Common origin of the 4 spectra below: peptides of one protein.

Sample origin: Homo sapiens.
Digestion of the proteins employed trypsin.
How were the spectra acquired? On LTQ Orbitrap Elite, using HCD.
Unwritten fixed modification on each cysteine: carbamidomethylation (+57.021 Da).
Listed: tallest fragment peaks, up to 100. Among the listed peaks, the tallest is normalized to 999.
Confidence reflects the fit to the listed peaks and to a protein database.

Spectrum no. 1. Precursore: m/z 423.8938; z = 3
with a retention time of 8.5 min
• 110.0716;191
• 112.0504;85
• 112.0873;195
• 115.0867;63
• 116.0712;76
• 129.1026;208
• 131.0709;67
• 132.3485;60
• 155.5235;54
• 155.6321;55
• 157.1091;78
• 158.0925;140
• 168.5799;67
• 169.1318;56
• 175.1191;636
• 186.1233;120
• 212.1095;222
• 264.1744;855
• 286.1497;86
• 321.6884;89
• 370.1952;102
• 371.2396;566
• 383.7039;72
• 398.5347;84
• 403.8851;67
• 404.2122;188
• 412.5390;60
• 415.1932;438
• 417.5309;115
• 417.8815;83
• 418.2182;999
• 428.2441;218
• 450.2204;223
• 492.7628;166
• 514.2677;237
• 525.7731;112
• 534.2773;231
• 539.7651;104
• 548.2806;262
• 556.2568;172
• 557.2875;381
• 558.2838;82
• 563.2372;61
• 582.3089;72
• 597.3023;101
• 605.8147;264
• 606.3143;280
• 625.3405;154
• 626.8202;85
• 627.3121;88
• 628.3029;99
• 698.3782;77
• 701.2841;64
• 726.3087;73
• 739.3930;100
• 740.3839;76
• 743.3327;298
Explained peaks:
175.1191 y1+ +R
371.2396 y3+ +PV
186.1233 y3++
264.1744 y4++ +R
321.6884 y5++ +D
428.2441 y7++ +VN
492.7628 y8++ +E
557.2875 y9++ +E
286.1497 b2+ +RE
415.1932 b3+ +E
514.2677 b4+ +V
628.3029 b5+ +N
743.3327 b6+ +D
450.2204 b7++ +R
548.2806 b9++ +PV
157.1091 y1-H2O+
158.0925 y1-NH3+
625.3405 y5-NH3+
739.3930 y6-NH3+
370.1952 y6-NH3++
726.3087 b6-NH3+
539.7651 b9-NH3++
418.2182 prec-NH3+++
112.0873 imm(R-NH3)
Top candidate: REEVNDRPVR
Reliability: 99%

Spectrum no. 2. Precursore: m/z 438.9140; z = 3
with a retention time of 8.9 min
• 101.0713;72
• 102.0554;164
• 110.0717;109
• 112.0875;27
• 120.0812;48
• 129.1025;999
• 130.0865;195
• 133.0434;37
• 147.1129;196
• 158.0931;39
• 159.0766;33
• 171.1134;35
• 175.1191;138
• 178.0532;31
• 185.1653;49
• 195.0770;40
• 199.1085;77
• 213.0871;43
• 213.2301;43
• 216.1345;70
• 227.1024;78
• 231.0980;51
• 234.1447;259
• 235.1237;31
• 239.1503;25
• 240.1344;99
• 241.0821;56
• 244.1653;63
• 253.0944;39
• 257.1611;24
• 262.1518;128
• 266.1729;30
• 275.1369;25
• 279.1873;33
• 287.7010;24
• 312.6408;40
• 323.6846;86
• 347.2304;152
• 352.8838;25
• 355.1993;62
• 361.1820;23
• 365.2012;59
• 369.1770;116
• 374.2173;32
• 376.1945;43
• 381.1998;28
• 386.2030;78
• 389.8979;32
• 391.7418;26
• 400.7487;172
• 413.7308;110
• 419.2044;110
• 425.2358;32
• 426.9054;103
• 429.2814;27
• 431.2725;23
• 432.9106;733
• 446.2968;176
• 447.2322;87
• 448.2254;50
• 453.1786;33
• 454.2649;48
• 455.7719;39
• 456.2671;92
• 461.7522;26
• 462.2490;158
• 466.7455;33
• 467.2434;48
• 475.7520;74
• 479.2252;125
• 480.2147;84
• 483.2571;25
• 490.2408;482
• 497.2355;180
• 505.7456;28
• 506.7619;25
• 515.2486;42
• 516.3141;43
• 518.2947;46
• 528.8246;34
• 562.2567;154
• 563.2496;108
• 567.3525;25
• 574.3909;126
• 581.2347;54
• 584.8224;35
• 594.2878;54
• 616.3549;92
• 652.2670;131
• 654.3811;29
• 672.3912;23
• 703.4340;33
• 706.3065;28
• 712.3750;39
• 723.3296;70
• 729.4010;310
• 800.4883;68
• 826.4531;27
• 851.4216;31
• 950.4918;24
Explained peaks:
147.1129 y1+ +K
234.1447 y2+ +S
347.2304 y3+ +I
446.2968 y4+ +V
574.3909 y5+ +K
287.7010 y5++
703.4340 y6+ +E
800.4883 y7+ +P
400.7487 y7++
528.8246 y9++ +KQ
352.8838 y9+++
515.2486 b4+
584.8224 b10++
129.1025 y1-H2O+
130.0865 y1-NH3+
216.1345 y2-H2O+
279.1873 y5-NH3++
391.7418 y7-H2O++
455.7719 y8-H2O++
456.2671 y8-NH3++
241.0821 b2-H2O+
369.1770 b3-H2O+
497.2355 b4-H2O+
594.2878 b5-H2O+
723.3296 b6-H2O+
851.4216 b7-H2O+
950.4918 b8-H2O+
475.7520 b8-H2O++
102.0554 a1+
231.0980 a2+
432.9106 prec-H2O+++
355.1993 PEK internal
386.2030 EKQ internal
454.2649 PEKV internal
483.2571 EKQP internal
567.3525 PEKVI internal
654.3811 PEKVIS internal
101.0713 imm(Q)
Top candidate: EEKQPEKVISK
Reliability: 99%

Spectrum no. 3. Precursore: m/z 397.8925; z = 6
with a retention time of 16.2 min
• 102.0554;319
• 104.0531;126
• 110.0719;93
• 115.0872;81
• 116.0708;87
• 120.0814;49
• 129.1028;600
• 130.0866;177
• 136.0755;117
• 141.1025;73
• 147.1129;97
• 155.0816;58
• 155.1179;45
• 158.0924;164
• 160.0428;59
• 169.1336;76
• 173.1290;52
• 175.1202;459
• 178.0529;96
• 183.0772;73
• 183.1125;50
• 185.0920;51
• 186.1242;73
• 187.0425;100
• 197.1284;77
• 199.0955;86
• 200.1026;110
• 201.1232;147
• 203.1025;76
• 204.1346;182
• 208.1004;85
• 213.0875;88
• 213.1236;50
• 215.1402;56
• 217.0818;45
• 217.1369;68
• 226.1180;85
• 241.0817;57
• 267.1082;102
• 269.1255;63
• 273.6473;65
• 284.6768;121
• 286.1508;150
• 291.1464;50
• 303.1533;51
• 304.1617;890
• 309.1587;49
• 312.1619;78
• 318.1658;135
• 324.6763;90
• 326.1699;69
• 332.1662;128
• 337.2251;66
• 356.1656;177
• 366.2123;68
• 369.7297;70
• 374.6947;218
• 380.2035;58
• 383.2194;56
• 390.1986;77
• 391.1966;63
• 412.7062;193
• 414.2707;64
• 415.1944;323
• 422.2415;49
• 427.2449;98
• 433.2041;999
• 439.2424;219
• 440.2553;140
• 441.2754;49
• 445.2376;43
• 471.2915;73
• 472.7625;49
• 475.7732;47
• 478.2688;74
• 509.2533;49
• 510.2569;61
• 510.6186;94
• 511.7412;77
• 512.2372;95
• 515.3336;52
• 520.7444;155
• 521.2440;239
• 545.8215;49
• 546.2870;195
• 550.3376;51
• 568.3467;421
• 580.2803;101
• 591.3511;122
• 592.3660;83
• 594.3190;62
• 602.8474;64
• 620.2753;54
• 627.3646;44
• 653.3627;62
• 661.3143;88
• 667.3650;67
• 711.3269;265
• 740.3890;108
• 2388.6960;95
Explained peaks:
147.1129 y1+ +K
204.1346 y2+ +G
414.2707 y4+ +PI
471.2915 y5+ +G
568.3467 y6+ +P
284.6768 y6++
545.8215 y10++
602.8474 y11++ +N
667.3650 y12++ +E
478.2688 y13+++ +V
510.6186 y14+++ +P
200.1026 b2+ +AQ
653.3627 b6+
427.2449 b8++ +LS
475.7732 b9++ +P
129.1028 y1-H2O+
130.0866 y1-NH3+
186.1242 y2-H2O+
183.0772 b2-NH3+
102.0554 imm(E)
110.0719 imm(H)
Top candidate: AQKLPDLSPVENKEHKPGPIGK
Reliability: 99%
Likely interfering peptide: NKHEAMITDLEER (4+), giving y1+ 175.1202, y2+ 304.1617, b3+ 380.2035, y3+ 433.2041, y4+ 546.2870, b5+ 580.2803, y5+ 661.3143, b6+ 711.3269

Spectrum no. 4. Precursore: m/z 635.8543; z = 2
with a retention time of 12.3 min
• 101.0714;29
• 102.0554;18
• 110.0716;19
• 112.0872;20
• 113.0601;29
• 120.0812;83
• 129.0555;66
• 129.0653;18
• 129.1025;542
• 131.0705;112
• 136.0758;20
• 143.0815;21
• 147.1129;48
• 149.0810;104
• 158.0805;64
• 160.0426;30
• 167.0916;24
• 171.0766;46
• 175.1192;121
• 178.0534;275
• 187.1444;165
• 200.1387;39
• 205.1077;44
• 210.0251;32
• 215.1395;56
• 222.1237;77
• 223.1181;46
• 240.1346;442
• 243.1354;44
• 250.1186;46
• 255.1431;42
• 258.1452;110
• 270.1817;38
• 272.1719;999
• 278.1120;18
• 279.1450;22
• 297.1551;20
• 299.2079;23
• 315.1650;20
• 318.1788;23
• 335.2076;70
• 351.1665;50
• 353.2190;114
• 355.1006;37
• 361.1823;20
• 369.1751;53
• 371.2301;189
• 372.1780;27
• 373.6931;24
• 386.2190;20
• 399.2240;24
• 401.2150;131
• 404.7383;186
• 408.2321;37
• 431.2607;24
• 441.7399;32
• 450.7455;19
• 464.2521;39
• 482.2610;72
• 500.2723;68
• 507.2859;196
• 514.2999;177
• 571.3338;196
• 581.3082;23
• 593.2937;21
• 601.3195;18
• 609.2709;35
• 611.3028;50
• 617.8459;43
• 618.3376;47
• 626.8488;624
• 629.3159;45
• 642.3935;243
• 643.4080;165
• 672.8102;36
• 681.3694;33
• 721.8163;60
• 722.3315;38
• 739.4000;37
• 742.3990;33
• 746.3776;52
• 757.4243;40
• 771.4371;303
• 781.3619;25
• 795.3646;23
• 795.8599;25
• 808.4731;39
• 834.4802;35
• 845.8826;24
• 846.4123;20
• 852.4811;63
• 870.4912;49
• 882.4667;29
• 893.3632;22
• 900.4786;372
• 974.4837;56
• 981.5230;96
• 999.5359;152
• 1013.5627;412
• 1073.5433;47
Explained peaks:
175.1192 y1+ +R
272.1719 y2+ +P
401.2150 y3+ +E
514.2999 y4+ +I
642.3935 y5+ +K
771.4371 y6+ +E
386.2190 y6++
900.4786 y7+ +E
450.7455 y7++
1013.5627 y8+ +L
507.2859 y8++
571.3338 y9++ +K
258.1452 b2+ +EK
371.2301 b3+ +L
500.2723 b4+ +E
629.3159 b5+ +E
315.1650 b5++
870.4912 b7+ +KI
999.5359 b8+ +E
255.1431 y2-NH3+
882.4667 y7-H2O+
441.7399 y7-H2O++
240.1346 b2-H2O+
353.2190 b3-H2O+
482.2610 b4-H2O+
611.3028 b5-H2O+
739.4000 b6-H2O+
852.4811 b7-H2O+
981.5230 b8-H2O+
102.0554 a1+
601.3195 a5+
626.8488 prec-H2O++
215.1395 LE-CO internal
243.1354 LE internal
372.1780 LEE internal
112.0872 imm(R-NH3)
Top candidate: EKLEEKIEPR
Reliability: 99%

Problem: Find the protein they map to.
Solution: Protein PRRC2C (PRRC2C, Q9Y520).